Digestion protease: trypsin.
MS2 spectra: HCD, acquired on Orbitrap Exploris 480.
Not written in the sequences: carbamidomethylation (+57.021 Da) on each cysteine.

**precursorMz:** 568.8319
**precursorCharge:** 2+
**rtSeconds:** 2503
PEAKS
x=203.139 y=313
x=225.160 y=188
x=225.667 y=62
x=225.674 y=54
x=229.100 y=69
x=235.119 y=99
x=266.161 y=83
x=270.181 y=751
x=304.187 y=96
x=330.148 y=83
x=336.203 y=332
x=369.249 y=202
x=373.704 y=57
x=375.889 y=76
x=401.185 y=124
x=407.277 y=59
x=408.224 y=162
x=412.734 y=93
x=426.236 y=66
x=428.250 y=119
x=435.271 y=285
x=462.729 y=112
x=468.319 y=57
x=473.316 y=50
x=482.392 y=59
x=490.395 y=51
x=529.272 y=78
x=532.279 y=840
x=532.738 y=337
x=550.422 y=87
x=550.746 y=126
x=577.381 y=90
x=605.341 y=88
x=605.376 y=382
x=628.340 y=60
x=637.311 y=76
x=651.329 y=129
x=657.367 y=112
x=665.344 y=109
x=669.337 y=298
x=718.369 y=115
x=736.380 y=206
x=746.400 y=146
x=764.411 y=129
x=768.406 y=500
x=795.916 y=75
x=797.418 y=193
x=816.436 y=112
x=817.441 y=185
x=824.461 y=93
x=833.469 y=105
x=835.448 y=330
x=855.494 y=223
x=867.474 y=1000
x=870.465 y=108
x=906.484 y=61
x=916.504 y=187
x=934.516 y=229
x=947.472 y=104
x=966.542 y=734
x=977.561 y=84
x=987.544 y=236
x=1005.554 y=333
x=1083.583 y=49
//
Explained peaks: 203.139 [y2] | 304.187 [y3] | 532.279 [y5] | 669.337 [y6] | 768.406 [y7] | 867.474 [y8] | 966.542 [y9] | 270.181 [b3] | 369.249 [b4] | 468.319 [b5] | 605.376 [b6] | 833.469 [b8] | 934.516 [b9] | 1005.554 [b10] | 651.329 [y6-H2O] | 916.504 [b9-H2O] | 987.544 [b10-H2O] | 577.381 [a6] | 977.561 [a10] | 229.100 [int PM] | 235.119 [int HP] | 330.148 [int PMT] | 336.203 [int VVH] | 401.185 [int PMTA] | 435.271 [int VVVH]
Hits: {"GLVVVHPMTAL": "90%"}
PTMs: none
Elemental formula: C52H89N13O13S
Calculated mass: 1135.6424 Da
Precursor mass error: +6.1 ppm
Intensity explained: 63%
Cleavages seen: 8 of 10
Cleavage: one end was not made by the enzyme